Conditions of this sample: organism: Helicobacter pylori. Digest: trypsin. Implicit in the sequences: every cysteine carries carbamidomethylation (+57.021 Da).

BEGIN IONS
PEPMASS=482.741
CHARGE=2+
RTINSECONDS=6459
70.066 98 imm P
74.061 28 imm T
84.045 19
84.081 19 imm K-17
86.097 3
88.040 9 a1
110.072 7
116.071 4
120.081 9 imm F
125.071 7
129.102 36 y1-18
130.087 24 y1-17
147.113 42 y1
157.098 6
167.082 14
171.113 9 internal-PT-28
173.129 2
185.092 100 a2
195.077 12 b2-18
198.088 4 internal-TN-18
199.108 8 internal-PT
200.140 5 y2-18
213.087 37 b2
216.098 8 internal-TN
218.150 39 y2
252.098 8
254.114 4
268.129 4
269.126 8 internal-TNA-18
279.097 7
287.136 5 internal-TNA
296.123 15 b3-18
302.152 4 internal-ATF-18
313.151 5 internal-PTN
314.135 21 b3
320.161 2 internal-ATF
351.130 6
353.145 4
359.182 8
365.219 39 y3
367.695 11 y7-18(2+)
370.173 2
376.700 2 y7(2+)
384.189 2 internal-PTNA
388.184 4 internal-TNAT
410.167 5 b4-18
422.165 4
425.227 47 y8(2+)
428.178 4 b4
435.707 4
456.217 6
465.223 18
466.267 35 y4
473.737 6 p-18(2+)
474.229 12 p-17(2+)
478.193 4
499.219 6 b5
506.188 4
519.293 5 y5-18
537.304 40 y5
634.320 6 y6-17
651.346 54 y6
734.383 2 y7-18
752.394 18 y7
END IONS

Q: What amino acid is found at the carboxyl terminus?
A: Lysine [K].

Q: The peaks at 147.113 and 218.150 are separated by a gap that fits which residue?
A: Difference 71.037, in line with alanine (A) (residue mass 71.037).

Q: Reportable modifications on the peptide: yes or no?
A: Nope.

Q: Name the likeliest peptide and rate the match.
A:
1) DPTNATFAK (99%)

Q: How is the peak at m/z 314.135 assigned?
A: Peak m/z 314.135 -> b3: the first 3 residues (DPT), charge 1+.

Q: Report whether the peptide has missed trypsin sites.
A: The peptide contains none.

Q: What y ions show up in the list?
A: y1, y2, y3, y4, y5, y6, y7 and y8.